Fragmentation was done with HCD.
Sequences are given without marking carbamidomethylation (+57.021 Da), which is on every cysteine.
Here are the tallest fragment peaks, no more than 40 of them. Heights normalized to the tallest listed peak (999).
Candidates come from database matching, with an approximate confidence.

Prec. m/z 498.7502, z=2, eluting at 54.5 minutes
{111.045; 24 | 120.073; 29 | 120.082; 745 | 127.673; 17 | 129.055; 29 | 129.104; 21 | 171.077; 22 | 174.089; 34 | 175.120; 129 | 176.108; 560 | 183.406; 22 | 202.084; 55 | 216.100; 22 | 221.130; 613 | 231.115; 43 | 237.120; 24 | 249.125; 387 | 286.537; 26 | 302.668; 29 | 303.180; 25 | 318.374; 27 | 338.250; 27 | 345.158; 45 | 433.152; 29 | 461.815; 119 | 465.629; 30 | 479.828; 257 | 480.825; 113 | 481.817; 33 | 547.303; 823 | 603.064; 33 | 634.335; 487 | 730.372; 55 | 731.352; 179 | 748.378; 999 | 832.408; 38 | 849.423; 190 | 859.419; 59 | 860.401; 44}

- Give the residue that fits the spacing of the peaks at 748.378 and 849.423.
  The spacing comes out at 101.045. That corresponds to threonine (T), residue mass 101.048.

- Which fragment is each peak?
  y1 +R 175.120 | y2 +Q 303.180 | y4 +PF 547.303 | y5 +S 634.335 | y6 +N 748.378 | y7 +T 849.423 | b2 +FT 249.125 | y6-H2O 730.372 | y6-NH3 731.352 | b2-H2O 231.115 | b3-H2O 345.158 | a2 221.130 | int. NS-CO 174.089 | int. NS 202.084 | int. TN 216.100 | F immonium 120.082

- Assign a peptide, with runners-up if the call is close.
  FTNSPFQR
Match confidence: 99%

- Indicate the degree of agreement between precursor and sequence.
  The computed m/z is 498.7485; the error is therefore +3.4 ppm.

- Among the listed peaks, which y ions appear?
  y1, y2, y4, y5, y6 and y7.